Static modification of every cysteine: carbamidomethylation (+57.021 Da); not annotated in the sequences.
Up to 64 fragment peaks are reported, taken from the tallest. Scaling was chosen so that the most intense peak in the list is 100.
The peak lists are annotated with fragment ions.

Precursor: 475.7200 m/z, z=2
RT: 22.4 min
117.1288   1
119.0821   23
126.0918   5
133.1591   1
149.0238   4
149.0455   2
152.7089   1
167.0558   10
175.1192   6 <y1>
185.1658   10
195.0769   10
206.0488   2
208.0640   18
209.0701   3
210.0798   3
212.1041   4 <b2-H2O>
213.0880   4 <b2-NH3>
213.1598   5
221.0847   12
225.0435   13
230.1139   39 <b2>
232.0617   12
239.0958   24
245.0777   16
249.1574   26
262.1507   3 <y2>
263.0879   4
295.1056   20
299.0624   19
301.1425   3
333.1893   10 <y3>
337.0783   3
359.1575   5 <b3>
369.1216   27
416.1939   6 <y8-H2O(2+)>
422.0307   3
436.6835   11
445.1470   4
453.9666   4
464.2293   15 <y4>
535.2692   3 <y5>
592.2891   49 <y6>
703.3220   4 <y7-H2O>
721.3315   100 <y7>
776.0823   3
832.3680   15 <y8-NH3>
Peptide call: TQEGAMASR [0.99]
Modifications: none
Explained intensity: 46%
Bond coverage: 7 of 8
Species: Homo sapiens

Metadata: The analysed material came from Homo sapiens. Precursor fragmentation: HCD.